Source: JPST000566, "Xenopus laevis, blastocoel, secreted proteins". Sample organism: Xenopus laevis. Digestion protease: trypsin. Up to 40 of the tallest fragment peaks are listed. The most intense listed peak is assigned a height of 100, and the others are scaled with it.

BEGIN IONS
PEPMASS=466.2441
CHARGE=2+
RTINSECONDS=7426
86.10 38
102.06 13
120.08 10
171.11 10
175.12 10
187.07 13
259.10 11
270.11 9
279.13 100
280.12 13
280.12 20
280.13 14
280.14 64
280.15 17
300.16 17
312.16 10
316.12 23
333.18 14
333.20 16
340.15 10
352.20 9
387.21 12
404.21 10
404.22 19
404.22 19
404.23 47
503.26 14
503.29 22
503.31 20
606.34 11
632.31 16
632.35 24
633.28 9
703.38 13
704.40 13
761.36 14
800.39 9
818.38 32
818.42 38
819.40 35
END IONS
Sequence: LGEEVAGTR - probable, 90%
Modified residues: none
Molecular formula: C38H66N12O15
Precursor error: -3.7 ppm
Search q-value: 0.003
Fragment annotation:
175.12 → y1+
333.18 → y3+
404.22 → y4+
503.29 → y5+
632.35 → y6+
761.36 → y7+
818.42 → y8+
171.11 → b2+
300.16 → b3+
387.21 → y4-NH3+
800.39 → y8-H2O+
316.12 → int(GEE)
86.10 → imm L/I
102.06 → imm E